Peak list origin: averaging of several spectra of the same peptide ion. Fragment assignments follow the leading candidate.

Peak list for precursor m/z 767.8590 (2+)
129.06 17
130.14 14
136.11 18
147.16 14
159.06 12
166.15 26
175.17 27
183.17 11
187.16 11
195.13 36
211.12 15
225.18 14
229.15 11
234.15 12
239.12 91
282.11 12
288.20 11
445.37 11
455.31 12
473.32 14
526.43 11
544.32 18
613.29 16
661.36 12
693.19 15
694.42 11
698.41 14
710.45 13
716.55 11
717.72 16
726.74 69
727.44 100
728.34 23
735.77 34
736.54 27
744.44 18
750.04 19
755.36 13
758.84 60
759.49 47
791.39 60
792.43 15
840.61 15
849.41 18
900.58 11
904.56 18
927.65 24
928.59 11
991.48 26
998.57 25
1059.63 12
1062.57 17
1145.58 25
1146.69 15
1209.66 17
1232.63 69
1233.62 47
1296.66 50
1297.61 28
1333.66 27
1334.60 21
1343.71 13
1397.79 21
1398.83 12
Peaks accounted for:
175.17  y_1
791.39  y_6
904.56  y_7
991.48  y_8
1062.57  y_9
1209.66  y_10
1296.66  y_11
1397.79  y_12
239.12  b_2
473.32  b_4
544.32  b_5
744.44  b_7
455.31  b_4-H2O
613.29  b_6-H2O
211.12  a_2
758.84  precursor-H2O++
159.06  immonium W
792.43  y_6 M+1
1297.61  y_11 M+1
1398.83  y_12 M+1
Proposed peptide: HTSFASLPGM[+15.9949]WER
Match confidence: 90%
Competing matches: HTSFASLPGMW[+15.9949]ER (10%)
Molecular formula: C68H99N19O20S
Theoretical neutral mass: 1533.7034 Da
Intensity explained: 36%

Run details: The sample comes from Zea mays. Fragmentation = HCD. Fragment masses are of low resolution, good to about 0.5 m/z.